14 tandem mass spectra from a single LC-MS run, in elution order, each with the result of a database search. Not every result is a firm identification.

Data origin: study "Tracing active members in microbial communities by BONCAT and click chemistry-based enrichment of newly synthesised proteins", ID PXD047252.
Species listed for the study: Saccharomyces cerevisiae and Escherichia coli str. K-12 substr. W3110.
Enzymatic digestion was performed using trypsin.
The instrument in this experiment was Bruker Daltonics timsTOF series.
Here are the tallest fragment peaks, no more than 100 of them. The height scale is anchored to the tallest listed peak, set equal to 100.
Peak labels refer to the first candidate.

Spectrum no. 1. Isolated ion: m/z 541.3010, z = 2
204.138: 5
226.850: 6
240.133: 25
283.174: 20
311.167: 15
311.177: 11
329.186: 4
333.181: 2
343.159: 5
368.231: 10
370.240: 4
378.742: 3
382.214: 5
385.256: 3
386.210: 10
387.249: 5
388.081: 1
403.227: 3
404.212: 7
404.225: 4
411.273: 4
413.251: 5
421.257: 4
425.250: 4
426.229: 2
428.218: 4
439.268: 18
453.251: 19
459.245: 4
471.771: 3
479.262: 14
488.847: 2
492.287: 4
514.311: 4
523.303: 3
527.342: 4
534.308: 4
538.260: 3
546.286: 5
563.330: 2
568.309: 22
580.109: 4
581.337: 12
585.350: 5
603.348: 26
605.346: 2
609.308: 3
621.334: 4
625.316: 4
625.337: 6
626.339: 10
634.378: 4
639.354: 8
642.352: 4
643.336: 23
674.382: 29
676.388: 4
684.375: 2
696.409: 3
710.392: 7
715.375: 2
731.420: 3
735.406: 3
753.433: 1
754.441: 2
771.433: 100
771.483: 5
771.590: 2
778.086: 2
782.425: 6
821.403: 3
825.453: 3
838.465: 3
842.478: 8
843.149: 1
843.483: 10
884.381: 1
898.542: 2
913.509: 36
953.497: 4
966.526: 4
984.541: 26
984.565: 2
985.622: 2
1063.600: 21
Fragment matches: [(204.14, "y2"), (333.18, "y3"), (404.21, "y4"), (603.35, "y6"), (674.38, "y7"), (771.43, "y8"), (842.48, "y9"), (913.51, "y10"), (984.54, "y11"), (240.13, "b3"), (311.17, "b4"), (479.26, "b6"), (386.21, "y4-H2O"), (329.19, "y7-NH3^2"), (753.43, "y8-H2O"), (825.45, "y9-NH3"), (966.53, "y11-H2O"), (731.42, "b9-H2O"), (459.25, "b11-H2O^2"), (283.17, "a4"), (368.23, "PAAK internal"), (439.27, "PAAKA internal"), (568.31, "PAAKAE internal")]
Match: PAAAPAAKAEGK [0.99]
Modified residues: none
Elemental formula: C47H80N14O15
Theoretical neutral mass: 1080.5928 Da
Species: Escherichia coli
Cleavage: one end was not made by the enzyme

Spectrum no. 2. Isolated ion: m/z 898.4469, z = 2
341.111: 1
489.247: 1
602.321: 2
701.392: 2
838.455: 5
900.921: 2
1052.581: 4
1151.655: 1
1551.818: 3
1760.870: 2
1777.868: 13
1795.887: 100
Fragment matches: [(489.25, "y4"), (602.32, "y5"), (701.39, "y6"), (838.46, "y7"), (1052.58, "y9"), (1151.66, "y10"), (1551.82, "y14"), (341.11, "b3-H2O"), (1795.89, "precursor")]
Match: EDNQSAVTIHVLQGER [0.90]
Modified residues: none
Elemental formula: C74H122N24O28
Theoretical neutral mass: 1794.8860 Da
Species: Escherichia coli
Cleavage: one end was not made by the enzyme

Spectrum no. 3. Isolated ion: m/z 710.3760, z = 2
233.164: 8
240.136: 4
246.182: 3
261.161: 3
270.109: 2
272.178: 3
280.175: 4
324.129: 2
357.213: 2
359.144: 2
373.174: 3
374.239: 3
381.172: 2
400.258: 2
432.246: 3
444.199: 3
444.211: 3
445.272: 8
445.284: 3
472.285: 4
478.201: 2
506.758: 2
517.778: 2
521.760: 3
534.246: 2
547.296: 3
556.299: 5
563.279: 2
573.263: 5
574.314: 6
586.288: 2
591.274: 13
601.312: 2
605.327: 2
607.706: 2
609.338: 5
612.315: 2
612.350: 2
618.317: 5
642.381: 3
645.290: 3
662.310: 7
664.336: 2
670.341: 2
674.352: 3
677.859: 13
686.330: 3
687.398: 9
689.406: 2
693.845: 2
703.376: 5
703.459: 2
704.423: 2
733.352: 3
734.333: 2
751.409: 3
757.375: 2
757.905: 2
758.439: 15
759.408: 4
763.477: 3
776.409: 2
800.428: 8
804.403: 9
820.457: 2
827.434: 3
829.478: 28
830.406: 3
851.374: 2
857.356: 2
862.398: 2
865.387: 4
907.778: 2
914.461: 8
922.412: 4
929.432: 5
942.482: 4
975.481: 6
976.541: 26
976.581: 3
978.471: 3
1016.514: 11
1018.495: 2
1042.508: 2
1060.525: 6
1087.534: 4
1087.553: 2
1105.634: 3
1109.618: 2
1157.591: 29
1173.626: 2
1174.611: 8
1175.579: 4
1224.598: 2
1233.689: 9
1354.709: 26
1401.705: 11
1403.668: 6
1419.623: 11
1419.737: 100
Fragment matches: [(246.18, "y2"), (374.24, "y4"), (445.27, "y5"), (574.31, "y6"), (687.40, "y7"), (758.44, "y8"), (829.48, "y9"), (976.54, "y10"), (1233.69, "y12"), (444.21, "b4"), (591.27, "b5"), (662.31, "b6"), (733.35, "b7"), (975.48, "b9"), (357.21, "y4-NH3"), (556.30, "y6-H2O"), (573.26, "b5-H2O"), (645.29, "b6-NH3"), (563.28, "a5"), (1419.74, "precursor"), (373.17, "DEK internal")]
Match: ADEKFAALEAAGVK [0.99]
Modified residues: none
Elemental formula: C63H102N16O21
Theoretical neutral mass: 1418.7405 Da
Species: Escherichia coli
Cleavage: one end was not made by the enzyme

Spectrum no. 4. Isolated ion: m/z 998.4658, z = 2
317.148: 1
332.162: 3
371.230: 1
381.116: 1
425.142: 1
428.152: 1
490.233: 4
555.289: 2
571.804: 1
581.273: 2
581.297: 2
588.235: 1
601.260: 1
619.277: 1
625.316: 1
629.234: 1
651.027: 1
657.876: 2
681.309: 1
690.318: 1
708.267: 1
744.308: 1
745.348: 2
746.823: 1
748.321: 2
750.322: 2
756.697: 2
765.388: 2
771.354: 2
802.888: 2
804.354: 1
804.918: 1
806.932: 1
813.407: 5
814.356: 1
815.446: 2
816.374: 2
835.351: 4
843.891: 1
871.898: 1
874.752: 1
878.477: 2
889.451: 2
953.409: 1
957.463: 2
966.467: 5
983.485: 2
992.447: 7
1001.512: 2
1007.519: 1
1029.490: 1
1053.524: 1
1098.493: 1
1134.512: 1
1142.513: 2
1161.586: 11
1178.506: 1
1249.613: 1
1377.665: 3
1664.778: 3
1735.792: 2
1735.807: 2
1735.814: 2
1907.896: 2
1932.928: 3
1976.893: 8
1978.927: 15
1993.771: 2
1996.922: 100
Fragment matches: [(765.39, "y6"), (878.48, "y7"), (1007.52, "y8"), (1161.59, "y10"), (581.30, "y10^2"), (1377.67, "y12"), (1664.78, "y15"), (1735.81, "y16"), (332.16, "b3"), (490.23, "b5"), (619.28, "b6"), (748.32, "b7"), (835.35, "b8"), (745.35, "y13-NH3^2"), (601.26, "b6-H2O"), (771.35, "b8-CH4SO"), (966.47, "precursor-CH4SO^2")]
Match: M(+15.99)LAGTEESPGEIELYQGR [0.99]
Modified residues: oxidation on M1
Elemental formula: C84H134N22O32S
Theoretical neutral mass: 1994.9255 Da
Species: Escherichia coli
Cleavage: one end was not made by the enzyme

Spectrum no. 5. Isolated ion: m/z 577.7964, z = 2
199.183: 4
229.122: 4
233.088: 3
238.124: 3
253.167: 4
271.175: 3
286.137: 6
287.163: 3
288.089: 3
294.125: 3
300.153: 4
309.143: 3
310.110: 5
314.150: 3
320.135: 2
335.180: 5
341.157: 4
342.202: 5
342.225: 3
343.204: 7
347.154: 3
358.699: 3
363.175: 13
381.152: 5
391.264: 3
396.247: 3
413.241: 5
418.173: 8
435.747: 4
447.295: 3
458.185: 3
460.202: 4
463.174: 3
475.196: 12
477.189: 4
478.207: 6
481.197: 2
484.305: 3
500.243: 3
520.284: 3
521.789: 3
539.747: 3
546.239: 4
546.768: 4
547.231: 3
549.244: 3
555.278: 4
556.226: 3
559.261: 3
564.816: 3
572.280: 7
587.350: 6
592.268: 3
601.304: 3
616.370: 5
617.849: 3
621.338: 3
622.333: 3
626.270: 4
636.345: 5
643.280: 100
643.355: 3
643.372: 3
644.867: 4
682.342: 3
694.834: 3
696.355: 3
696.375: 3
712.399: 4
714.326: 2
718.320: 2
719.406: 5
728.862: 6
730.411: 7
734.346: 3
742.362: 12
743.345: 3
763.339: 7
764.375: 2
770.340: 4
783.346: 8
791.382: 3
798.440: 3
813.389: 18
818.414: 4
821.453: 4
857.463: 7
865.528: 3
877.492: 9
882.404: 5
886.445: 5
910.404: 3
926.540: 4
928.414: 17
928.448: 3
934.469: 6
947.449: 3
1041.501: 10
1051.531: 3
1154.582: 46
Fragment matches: [(418.17, "y3"), (475.20, "y4"), (546.24, "y5"), (643.28, "y6"), (742.36, "y7"), (813.39, "y8"), (928.41, "y9"), (1041.50, "y10"), (342.20, "b3"), (413.24, "b4"), (910.40, "y9-H2O"), (719.41, "b8-H2O"), (199.18, "a2"), (1154.58, "precursor"), (300.15, "LDA internal"), (363.18, "PAGH internal"), (381.15, "AGHD internal"), (478.21, "PAGHD internal")]
Match: ILDAVPAGHDF [0.99]
Modified residues: none
Elemental formula: C53H79N13O16
Theoretical neutral mass: 1153.5768 Da
Species: Escherichia coli
Cleavage: one end was not made by the enzyme

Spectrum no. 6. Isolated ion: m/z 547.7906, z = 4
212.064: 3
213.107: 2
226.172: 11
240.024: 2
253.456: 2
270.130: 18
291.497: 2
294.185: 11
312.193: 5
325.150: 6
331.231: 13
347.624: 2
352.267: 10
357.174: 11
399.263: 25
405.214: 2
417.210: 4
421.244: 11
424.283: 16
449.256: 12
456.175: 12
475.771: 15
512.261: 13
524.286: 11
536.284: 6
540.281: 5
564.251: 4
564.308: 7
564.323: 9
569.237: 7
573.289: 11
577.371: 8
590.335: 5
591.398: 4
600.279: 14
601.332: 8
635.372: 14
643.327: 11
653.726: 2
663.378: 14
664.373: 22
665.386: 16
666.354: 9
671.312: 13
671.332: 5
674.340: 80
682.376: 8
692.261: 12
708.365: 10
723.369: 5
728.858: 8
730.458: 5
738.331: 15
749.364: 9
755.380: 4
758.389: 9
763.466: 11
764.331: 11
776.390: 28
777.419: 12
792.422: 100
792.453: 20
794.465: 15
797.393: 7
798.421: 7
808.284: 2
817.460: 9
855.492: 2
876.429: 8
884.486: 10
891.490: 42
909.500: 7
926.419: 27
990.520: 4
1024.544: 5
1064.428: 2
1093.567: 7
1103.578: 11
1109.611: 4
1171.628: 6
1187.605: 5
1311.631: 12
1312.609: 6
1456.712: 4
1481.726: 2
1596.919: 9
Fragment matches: [(331.23, "y3"), (590.34, "y6"), (776.39, "y8"), (1456.71, "y14"), (728.86, "y14^2"), (797.39, "y15^2"), (312.19, "b3"), (1187.61, "b11"), (758.39, "y8-H2O"), (671.33, "y13-H2O^2"), (294.19, "b3-H2O"), (577.37, "b6-H2O")]
Match: PTLIAVHPENDPKGEGMAIAK [0.90]
Modified residues: none
Elemental formula: C96H158N26O30S
Theoretical neutral mass: 2187.1358 Da
Species: Escherichia coli
Cleavage: one end was not made by the enzyme

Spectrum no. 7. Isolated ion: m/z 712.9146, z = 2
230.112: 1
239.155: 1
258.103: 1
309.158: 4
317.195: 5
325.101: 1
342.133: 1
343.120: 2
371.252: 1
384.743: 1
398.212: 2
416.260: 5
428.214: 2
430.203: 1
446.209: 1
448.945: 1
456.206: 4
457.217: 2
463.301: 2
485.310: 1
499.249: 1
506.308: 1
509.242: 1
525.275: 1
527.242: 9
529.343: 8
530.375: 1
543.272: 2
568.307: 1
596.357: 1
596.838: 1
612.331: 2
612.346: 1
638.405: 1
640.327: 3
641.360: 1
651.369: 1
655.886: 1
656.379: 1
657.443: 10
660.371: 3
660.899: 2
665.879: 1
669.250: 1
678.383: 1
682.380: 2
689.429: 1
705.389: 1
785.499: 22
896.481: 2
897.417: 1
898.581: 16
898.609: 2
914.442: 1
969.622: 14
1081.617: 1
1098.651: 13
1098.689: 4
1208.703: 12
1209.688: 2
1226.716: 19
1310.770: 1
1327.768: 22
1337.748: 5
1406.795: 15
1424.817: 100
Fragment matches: [(317.20, "y3"), (416.26, "y4"), (529.34, "y5"), (657.44, "y6"), (785.50, "y7"), (898.58, "y8"), (969.62, "y9"), (485.31, "y9^2"), (1098.65, "y10"), (1226.72, "y11"), (1327.77, "y12"), (456.21, "b4"), (527.24, "b5"), (640.33, "b6"), (896.48, "b8"), (384.74, "y7-NH3^2"), (1081.62, "y10-NH3"), (1208.70, "y11-H2O"), (1209.69, "y11-NH3"), (309.16, "b3-H2O"), (509.24, "b5-H2O"), (428.21, "a4"), (499.25, "a5"), (612.33, "a6"), (1424.82, "precursor"), (230.11, "TQ internal")]
Match: PTQEAIQKLVAAR [0.99]
Modified residues: none
Elemental formula: C62H109N19O19
Theoretical neutral mass: 1423.8147 Da
Species: Escherichia coli
Cleavage: one end was not made by the enzyme

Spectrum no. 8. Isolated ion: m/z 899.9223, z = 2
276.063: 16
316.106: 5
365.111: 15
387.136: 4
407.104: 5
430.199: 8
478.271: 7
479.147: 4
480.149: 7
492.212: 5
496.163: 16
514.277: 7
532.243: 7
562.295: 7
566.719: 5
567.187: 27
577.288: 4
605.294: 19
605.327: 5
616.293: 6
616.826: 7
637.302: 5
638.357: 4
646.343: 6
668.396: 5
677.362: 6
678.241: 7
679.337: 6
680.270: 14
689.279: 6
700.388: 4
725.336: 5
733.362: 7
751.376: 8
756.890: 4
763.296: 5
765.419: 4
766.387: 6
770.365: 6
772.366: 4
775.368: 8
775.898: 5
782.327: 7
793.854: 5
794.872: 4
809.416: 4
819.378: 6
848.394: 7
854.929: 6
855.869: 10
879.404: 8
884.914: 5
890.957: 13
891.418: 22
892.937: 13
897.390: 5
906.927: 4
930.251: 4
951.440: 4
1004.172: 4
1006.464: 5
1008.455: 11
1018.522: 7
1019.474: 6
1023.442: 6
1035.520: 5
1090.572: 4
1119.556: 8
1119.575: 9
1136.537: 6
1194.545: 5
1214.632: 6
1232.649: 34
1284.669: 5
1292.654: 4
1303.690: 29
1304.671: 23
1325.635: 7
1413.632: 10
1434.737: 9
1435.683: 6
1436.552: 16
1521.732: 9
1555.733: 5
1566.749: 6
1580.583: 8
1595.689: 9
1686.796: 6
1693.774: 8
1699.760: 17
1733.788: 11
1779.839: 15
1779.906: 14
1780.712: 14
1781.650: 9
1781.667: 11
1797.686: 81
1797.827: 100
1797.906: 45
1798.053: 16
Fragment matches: [(365.11, "y3"), (496.16, "y4"), (567.19, "y5"), (680.27, "y6"), (1194.55, "y11"), (492.21, "b5"), (605.29, "b6"), (1018.52, "b10"), (1119.58, "b11"), (1232.65, "b12"), (616.83, "b12^2"), (1303.69, "b13"), (1434.74, "b14"), (775.37, "b15^2"), (1214.63, "b12-H2O"), (766.39, "b15-H2O^2"), (891.42, "precursor-NH3^2"), (407.10, "MDC(+57.02) internal")]
Match: AAGYELGKDITLAMDC(+57.02)A [0.99]
Modified residues: carbamidomethylation on C16
Elemental formula: C76H123N19O27S2
Theoretical neutral mass: 1797.8277 Da
Species: Escherichia coli
Cleavage: one end was not made by the enzyme

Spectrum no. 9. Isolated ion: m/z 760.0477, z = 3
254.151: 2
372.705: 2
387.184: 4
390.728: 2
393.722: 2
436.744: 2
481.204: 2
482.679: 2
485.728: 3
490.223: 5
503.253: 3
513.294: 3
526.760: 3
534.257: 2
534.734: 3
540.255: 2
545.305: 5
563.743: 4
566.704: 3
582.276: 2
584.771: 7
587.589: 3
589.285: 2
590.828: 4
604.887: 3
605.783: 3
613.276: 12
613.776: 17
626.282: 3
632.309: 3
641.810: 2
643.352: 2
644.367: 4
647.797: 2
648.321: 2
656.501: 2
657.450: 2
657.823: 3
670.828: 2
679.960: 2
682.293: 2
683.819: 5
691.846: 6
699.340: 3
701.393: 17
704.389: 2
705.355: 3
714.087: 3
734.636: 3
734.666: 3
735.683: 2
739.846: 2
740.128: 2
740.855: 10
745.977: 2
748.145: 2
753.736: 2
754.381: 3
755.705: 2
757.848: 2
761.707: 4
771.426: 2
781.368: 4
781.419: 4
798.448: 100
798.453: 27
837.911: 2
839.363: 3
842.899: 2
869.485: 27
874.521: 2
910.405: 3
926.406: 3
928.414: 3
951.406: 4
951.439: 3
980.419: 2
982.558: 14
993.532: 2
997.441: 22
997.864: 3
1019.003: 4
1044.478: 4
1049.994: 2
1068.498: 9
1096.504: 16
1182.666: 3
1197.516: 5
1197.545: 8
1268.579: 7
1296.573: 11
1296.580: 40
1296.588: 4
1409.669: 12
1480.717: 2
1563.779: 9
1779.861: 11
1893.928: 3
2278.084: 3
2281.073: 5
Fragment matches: [(545.31, "y4"), (644.37, "y5"), (701.39, "y6"), (798.45, "y7"), (869.49, "y8"), (982.56, "y9"), (1182.67, "y11"), (839.36, "b8"), (926.41, "b9"), (997.44, "b10"), (1096.50, "b11"), (613.28, "b12^2"), (1296.59, "b13"), (1409.67, "b14"), (1480.72, "b15"), (740.86, "b15^2"), (781.42, "y7-NH3"), (390.73, "y7-H2O^2"), (490.22, "b10-H2O^2"), (754.38, "precursor-NH3^3"), (254.15, "PGV internal"), (481.20, "LDHD internal"), (613.78, "b12^2 isotope")]
Match: GPLDHDGFSAVEAIAPGVIERQ [0.99]
Modified residues: none
Elemental formula: C100H156N28O33
Theoretical neutral mass: 2277.1390 Da
Species: Escherichia coli
Cleavage: one end was not made by the enzyme

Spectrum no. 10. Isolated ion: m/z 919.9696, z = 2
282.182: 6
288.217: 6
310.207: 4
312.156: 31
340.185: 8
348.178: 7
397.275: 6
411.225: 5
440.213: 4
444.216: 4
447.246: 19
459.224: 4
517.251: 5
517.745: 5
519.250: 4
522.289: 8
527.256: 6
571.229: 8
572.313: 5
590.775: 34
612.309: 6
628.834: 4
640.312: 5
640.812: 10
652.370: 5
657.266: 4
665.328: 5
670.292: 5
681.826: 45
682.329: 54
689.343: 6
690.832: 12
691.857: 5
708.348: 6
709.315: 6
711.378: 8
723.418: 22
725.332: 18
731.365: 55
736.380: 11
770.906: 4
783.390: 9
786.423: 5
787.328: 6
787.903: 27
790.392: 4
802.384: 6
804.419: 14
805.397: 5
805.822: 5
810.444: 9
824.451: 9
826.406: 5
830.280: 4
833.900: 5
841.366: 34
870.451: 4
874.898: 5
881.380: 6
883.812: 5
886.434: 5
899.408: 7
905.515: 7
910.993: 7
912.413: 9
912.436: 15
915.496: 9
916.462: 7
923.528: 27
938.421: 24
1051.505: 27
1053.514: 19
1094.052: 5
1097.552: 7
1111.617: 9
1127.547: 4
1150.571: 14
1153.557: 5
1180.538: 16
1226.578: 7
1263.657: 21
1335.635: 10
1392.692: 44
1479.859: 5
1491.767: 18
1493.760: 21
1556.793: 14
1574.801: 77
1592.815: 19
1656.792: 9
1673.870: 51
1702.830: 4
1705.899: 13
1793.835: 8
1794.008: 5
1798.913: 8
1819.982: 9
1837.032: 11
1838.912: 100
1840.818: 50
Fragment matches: [(348.18, "y3"), (447.25, "y4"), (786.42, "y7"), (310.21, "b3"), (652.37, "b7"), (824.45, "b9"), (1053.51, "b11"), (1150.57, "b12"), (1263.66, "b13"), (1392.69, "b14"), (1491.77, "b15"), (1592.82, "b16"), (1574.80, "b16-H2O"), (1673.87, "b17-H2O"), (340.19, "PLE internal"), (440.21, "NDPL internal")]
Match: IVPPSASATNDPLEVTVE [0.99]
Modified residues: none
Elemental formula: C80H131N19O30
Theoretical neutral mass: 1837.9309 Da
Species: Escherichia coli
Cleavage: one end was not made by the enzyme

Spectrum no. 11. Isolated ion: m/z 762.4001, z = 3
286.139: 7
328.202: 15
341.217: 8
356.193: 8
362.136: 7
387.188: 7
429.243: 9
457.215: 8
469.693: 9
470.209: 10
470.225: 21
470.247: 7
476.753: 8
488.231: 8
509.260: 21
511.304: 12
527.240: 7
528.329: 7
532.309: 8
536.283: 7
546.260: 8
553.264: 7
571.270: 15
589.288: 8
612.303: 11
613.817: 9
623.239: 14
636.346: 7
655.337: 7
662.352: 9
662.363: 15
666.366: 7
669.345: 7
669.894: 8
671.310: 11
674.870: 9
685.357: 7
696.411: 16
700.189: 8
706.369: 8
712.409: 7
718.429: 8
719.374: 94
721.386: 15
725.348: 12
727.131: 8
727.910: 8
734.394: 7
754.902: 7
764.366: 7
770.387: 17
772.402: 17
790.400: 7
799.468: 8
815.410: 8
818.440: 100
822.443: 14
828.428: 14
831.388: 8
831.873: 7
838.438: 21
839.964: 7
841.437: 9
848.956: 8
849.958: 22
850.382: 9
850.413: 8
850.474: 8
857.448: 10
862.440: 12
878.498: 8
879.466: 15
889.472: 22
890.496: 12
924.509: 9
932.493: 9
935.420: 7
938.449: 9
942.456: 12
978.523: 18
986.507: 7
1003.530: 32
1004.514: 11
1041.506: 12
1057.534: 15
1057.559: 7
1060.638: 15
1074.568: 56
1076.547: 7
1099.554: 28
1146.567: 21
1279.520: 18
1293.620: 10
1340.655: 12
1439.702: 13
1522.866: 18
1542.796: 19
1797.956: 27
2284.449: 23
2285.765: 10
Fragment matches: [(662.35, "y6"), (719.37, "y7"), (818.44, "y8"), (889.47, "y9"), (1003.53, "y10"), (1074.57, "y11"), (848.96, "y18^2"), (1797.96, "y19"), (286.14, "b3"), (387.19, "b4"), (488.23, "b5"), (589.29, "b6"), (1041.51, "b11"), (986.51, "y10-NH3"), (1057.53, "y11-NH3"), (706.37, "y15-H2O^2"), (839.96, "y18-H2O^2"), (470.23, "b5-H2O"), (571.27, "b6-H2O"), (725.35, "b8-H2O"), (838.44, "b9-H2O"), (356.19, "LGQG internal")]
Match: GVETTTGPLGQGIANAVGMAIAEK [0.90]
Modified residues: none
Elemental formula: C97H165N27O34S
Theoretical neutral mass: 2284.1733 Da
Species: Escherichia coli
Cleavage: one end was not made by the enzyme

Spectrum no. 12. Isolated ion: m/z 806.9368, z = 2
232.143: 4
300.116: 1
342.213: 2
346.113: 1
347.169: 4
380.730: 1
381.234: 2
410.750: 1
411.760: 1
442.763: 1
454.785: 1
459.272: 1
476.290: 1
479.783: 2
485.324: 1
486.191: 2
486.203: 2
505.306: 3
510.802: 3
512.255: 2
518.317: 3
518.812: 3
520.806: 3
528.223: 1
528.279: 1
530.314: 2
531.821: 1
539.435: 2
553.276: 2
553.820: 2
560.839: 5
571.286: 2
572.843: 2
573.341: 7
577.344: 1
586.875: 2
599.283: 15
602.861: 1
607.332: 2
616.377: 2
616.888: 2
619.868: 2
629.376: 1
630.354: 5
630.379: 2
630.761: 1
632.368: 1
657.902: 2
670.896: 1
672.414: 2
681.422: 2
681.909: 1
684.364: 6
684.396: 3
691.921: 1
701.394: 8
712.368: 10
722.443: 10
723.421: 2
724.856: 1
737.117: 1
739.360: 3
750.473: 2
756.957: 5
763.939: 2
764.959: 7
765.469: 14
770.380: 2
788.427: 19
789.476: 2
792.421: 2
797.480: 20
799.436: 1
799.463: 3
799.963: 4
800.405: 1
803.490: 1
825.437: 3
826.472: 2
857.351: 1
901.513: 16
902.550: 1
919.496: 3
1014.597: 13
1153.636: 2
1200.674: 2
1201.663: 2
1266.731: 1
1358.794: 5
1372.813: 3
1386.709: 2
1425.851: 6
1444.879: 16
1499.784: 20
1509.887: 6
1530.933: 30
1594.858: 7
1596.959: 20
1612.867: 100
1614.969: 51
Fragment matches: [(232.14, "y2"), (347.17, "y3"), (573.34, "y5"), (630.35, "y6"), (701.39, "y7"), (788.43, "y8"), (901.51, "y9"), (1014.60, "y10"), (1200.67, "y11"), (1499.78, "y14"), (599.28, "b5"), (712.37, "b6"), (825.44, "b7"), (1153.64, "b11"), (1266.73, "b12"), (684.36, "y7-NH3"), (571.29, "a5"), (1612.87, "precursor"), (528.28, "DWLL internal")]
Match: LPSDWLLSAGLIN(+0.98)GR [0.99]
Modified residues: deamidation on N13
Elemental formula: C73H117N19O22
Theoretical neutral mass: 1611.8621 Da
Species: Escherichia coli

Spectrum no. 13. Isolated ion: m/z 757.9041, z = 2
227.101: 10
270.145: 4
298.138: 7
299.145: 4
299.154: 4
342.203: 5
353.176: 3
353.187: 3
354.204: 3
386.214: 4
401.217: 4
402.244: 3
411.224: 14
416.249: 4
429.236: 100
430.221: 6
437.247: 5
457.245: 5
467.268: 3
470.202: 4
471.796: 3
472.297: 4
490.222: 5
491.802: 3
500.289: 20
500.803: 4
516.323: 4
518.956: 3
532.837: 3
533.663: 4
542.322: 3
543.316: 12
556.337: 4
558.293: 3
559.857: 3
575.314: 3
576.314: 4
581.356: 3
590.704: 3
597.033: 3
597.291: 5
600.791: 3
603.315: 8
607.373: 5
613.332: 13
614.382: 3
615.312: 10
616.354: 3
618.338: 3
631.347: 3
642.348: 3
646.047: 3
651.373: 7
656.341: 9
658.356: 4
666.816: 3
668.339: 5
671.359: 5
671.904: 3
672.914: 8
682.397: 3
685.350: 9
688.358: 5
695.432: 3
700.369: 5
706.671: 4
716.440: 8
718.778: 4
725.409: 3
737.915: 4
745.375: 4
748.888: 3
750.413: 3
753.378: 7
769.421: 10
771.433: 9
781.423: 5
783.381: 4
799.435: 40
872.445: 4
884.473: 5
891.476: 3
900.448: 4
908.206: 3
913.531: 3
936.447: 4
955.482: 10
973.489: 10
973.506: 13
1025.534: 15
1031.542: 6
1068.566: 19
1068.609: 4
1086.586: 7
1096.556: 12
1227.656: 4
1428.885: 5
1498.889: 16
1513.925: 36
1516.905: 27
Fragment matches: [(429.24, "y4"), (542.32, "y5"), (884.47, "y9"), (1031.54, "y10"), (1227.66, "y12"), (631.35, "b6"), (973.51, "b10"), (1086.59, "b11"), (411.22, "y4-H2O"), (270.15, "b3-H2O"), (613.33, "b6-H2O"), (769.42, "b8-H2O"), (955.48, "b10-H2O"), (1068.57, "b11-H2O"), (298.14, "PEA internal"), (401.22, "PVFG internal"), (500.29, "PVFGV internal"), (615.31, "PVFGVD internal")]
Match: SSIPVFGVDALPEAL [0.90]
Modified residues: none
Elemental formula: C70H111N15O22
Theoretical neutral mass: 1513.8028 Da
Species: Escherichia coli
Cleavage: one end was not made by the enzyme

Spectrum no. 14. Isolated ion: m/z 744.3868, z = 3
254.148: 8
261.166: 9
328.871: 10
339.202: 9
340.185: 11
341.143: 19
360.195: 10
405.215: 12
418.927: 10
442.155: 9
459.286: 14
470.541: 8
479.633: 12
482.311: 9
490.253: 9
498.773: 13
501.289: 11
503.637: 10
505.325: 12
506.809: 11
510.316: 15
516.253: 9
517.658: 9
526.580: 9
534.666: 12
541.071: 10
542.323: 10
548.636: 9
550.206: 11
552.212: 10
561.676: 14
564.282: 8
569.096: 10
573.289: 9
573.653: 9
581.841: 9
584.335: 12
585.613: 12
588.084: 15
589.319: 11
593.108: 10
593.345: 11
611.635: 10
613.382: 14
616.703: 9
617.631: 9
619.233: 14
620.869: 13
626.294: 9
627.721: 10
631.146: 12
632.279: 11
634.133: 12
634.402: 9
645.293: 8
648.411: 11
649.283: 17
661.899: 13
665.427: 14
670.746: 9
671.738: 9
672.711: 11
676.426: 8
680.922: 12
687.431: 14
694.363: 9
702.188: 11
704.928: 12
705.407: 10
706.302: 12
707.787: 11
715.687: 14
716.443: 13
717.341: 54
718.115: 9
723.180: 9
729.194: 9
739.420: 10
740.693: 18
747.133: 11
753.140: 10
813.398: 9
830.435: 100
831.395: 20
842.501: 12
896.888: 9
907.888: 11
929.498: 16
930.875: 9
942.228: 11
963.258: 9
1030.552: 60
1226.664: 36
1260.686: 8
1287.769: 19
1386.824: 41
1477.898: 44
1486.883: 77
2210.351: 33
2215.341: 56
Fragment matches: [(360.20, "y3"), (717.34, "y6"), (830.44, "y7"), (929.50, "y8"), (1030.55, "y9"), (1226.66, "y11"), (405.22, "b3"), (649.28, "b5"), (706.30, "b6"), (813.40, "y7-NH3"), (516.25, "b4-H2O")]
Match: (+43.01)-IFTEDGVSIPVTVIEVEANR [0.40]